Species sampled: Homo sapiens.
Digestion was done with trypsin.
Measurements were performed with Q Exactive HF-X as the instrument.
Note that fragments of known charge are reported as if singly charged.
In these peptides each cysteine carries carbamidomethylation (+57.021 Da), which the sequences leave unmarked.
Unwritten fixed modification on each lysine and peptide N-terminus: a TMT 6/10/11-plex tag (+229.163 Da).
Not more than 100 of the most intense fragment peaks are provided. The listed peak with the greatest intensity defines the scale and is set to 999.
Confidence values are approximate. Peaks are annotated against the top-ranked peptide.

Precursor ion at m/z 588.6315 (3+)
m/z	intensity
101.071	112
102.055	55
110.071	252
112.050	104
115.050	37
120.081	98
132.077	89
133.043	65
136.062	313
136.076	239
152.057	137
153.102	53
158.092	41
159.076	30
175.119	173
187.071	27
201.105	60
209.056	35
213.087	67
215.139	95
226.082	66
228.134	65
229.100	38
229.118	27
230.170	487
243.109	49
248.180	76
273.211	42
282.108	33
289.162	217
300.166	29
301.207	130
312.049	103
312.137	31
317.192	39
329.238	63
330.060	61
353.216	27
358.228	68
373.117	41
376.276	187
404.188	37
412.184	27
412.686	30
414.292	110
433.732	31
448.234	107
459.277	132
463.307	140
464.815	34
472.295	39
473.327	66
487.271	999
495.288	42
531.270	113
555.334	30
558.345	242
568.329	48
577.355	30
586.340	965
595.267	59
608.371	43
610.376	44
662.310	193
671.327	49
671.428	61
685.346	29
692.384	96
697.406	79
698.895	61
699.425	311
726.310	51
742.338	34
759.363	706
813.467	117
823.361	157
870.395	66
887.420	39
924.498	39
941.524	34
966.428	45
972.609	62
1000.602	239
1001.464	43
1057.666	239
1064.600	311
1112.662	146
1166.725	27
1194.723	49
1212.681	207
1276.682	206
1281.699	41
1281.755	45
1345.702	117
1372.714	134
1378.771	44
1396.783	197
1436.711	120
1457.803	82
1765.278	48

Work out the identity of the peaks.
101.071 [imm(Q)]; 102.055 [imm(E)]; 158.092 [y1-NH3]; 175.119 [y1]; 230.170 [cleaved tag]; 273.211 [a1]; 300.166 [y3-NH3]; 301.207 [b1]; 317.192 [y3]; 358.228 [b2]; 412.184 [y7²⁺]; 448.234 [y4]; 459.277 [a3]; 487.271 [b3]; 531.270 [y5-CH4SO]; 558.345 [a4]; 568.329 [b4-H2O]; 586.340 [b4]; 595.267 [y5]; 662.310 [y6-CH4SO]; 671.428 [a5]; 699.425 [b5]; 726.310 [y6]; 759.363 [y7-CH4SO]; 813.467 [b6]; 823.361 [y7]; 887.420 [y8-CH4SO]; 924.498 [b7-NH3]; 941.524 [b7]; 1001.464 [y9-CH4SO]

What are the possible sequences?
AGEVINQPMM[Oxidation]MAAR (very likely); else AGEVINQPMMM[Oxidation]AAR (long shot)
The site of the modification is ambiguous.